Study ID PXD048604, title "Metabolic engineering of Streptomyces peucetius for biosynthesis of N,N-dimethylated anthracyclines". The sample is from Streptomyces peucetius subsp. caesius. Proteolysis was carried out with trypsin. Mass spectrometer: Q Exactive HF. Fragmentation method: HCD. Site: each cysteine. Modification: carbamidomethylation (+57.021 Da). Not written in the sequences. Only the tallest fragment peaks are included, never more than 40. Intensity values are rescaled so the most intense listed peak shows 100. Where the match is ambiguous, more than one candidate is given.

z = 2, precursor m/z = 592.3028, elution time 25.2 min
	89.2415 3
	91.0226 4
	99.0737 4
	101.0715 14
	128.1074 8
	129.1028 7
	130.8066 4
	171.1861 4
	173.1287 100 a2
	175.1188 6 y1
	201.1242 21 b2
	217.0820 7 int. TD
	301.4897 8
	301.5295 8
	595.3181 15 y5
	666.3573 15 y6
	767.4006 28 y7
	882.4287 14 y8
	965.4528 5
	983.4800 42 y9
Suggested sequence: TVTDTAGTVYR - 99%
PTMs: none | Intensity explained: 78% | Precursor neutral mass: 1182.591 Da | Order not fixed by the main ion series: T1-V2, G7-Y10